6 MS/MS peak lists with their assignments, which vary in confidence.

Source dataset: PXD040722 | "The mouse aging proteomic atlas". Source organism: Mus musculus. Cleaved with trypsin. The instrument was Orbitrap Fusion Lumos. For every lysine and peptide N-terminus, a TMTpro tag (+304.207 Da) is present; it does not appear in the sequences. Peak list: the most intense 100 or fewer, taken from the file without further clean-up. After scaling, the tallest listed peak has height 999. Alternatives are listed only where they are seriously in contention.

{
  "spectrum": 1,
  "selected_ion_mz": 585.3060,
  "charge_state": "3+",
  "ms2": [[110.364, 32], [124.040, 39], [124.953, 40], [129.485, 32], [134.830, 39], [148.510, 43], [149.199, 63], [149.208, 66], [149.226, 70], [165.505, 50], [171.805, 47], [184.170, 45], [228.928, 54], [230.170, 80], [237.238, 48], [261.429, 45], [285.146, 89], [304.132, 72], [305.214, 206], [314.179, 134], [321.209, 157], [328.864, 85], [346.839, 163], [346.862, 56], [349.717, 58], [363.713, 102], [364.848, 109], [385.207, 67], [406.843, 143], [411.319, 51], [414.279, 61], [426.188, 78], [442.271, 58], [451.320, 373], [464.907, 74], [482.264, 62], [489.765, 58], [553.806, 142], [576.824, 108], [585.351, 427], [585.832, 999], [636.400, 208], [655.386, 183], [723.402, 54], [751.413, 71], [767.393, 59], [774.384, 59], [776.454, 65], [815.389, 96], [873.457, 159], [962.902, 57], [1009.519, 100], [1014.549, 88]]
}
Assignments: none
Shortlist: no reliable match

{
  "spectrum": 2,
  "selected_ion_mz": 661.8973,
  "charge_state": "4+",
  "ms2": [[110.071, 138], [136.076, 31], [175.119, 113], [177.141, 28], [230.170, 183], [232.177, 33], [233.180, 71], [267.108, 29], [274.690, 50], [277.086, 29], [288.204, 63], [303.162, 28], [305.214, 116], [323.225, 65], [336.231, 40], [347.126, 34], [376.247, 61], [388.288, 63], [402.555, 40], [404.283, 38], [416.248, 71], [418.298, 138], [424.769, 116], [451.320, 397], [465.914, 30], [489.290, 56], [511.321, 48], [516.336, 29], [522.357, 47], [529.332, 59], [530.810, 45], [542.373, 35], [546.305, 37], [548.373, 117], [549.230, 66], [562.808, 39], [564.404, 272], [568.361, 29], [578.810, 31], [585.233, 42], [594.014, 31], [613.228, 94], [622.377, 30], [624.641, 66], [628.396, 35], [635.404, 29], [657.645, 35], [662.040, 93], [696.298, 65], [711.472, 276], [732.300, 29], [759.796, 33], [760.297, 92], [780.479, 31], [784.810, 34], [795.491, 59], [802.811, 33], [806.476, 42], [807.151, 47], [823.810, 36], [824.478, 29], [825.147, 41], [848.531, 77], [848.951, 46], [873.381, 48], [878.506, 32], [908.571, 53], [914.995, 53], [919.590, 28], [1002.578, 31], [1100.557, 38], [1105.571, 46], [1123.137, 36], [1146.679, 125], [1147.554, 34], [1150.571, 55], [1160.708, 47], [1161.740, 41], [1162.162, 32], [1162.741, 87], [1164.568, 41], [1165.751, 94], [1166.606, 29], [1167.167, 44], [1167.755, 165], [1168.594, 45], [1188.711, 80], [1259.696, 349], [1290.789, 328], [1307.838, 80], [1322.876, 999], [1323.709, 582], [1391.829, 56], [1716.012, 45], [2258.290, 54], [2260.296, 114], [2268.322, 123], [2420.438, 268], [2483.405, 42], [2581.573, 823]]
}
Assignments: none
Shortlist: unknown

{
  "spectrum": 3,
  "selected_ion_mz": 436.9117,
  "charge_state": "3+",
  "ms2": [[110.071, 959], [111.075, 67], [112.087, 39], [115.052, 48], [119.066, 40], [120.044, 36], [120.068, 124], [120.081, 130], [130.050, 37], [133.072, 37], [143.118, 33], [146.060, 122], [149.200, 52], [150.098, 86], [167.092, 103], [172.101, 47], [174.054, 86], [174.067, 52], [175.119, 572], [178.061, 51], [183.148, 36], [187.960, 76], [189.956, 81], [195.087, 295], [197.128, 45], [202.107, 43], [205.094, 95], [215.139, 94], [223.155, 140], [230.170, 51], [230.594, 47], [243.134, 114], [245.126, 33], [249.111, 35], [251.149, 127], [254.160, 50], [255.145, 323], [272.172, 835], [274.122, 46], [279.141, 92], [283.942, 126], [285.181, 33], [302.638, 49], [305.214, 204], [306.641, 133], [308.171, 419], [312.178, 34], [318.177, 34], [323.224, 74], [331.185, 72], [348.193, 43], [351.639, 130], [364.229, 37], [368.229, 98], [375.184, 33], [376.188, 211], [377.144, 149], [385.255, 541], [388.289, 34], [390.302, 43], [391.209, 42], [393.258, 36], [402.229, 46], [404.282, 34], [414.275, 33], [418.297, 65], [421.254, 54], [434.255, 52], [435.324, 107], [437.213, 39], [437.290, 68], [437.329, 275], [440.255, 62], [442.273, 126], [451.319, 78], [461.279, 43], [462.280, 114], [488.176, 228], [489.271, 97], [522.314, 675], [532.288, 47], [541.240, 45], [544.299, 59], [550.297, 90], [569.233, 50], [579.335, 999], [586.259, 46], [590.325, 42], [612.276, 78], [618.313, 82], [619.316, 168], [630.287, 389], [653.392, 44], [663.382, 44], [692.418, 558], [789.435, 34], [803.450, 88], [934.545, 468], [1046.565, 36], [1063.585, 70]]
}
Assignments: none
Shortlist: not identified

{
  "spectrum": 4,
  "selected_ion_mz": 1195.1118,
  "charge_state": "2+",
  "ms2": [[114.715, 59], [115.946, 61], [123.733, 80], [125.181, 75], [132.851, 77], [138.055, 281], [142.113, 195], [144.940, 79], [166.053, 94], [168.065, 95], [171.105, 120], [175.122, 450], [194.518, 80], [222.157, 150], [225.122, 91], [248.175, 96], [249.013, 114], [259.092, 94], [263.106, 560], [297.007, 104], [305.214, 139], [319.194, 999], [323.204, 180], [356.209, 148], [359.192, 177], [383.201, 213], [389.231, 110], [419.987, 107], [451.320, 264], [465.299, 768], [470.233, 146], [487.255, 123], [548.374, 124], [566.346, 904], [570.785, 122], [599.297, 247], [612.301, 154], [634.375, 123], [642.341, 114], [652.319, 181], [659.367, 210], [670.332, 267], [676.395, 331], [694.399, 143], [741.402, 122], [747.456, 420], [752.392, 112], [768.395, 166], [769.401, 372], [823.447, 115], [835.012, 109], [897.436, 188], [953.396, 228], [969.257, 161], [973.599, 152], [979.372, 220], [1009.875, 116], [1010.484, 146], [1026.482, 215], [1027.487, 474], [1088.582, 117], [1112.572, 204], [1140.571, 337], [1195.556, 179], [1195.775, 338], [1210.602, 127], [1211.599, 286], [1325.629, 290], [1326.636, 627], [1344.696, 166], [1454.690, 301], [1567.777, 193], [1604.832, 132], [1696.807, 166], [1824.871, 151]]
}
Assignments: none
Shortlist: unidentified

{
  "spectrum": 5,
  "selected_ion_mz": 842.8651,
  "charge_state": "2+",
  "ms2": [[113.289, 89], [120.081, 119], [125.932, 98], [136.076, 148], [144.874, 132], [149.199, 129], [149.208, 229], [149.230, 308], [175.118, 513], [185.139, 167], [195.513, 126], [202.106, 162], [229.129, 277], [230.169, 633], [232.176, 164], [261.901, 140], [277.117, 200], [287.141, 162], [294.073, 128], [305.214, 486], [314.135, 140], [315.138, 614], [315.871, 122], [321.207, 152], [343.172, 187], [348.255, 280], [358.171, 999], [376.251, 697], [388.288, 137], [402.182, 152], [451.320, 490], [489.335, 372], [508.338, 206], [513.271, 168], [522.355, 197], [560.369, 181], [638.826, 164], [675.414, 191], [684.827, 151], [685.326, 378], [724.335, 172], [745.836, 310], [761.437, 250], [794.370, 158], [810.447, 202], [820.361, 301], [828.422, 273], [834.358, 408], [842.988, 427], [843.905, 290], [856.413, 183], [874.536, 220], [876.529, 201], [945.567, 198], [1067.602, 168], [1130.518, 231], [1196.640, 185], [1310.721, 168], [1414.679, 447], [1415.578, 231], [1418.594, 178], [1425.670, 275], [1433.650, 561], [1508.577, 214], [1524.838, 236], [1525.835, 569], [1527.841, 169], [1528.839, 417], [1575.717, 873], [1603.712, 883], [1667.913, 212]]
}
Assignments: none
Shortlist: unassigned

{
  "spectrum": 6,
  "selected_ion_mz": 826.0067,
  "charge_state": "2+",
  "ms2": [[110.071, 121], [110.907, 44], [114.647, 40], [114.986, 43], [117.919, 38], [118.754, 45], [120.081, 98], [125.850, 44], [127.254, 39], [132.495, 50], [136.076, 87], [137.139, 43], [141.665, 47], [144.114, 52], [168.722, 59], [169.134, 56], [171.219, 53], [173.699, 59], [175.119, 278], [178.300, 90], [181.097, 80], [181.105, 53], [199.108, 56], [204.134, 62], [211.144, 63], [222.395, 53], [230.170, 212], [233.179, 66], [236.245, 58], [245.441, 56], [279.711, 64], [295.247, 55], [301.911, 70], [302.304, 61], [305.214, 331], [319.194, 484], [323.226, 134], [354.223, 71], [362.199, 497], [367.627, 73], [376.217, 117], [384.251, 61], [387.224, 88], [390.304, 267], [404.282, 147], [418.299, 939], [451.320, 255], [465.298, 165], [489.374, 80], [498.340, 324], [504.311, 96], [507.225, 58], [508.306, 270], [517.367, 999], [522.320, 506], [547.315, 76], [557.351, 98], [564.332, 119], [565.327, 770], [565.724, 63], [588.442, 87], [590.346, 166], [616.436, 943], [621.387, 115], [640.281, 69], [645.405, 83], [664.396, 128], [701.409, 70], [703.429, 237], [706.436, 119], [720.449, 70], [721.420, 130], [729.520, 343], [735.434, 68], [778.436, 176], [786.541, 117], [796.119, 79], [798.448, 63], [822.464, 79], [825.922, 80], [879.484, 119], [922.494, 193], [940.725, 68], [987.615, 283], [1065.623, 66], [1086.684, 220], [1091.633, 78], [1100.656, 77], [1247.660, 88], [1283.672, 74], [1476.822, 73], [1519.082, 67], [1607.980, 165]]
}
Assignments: none
Shortlist: no reliable match